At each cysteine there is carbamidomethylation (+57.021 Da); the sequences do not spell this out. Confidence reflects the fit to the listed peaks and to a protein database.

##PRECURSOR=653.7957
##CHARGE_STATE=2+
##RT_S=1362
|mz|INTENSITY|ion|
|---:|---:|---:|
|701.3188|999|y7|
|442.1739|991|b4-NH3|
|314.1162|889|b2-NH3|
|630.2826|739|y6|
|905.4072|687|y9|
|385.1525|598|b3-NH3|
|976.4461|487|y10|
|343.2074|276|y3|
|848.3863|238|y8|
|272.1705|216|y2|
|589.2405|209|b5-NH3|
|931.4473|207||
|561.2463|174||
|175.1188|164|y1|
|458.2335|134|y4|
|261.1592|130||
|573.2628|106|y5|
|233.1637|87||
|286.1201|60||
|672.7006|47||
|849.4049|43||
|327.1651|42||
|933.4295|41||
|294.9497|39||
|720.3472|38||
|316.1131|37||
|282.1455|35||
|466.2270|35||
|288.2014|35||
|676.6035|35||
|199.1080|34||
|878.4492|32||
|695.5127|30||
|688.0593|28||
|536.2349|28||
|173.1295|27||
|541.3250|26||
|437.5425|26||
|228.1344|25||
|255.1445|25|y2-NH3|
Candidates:
* [Acetyl]-CKAGFAGDDAPR (prob. 98%)
Modifications: acetylation on the N-terminus | Formula: C54H83N17O19S | Monoisotopic mass: 1305.5772 Da | Precursor mass error: -0.3 ppm | Share of listed intensity explained: 83% | Order not fixed by the main ion series: C1-K2

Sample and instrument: Derived from Homo sapiens. Conditions of this sample: run type: fraction series; strain: Jurkat; material: cell lysate; extract: ubiquitinated peptides (COFRADIC enrichment); method: Q Exactive. Fragmentation method: HCD.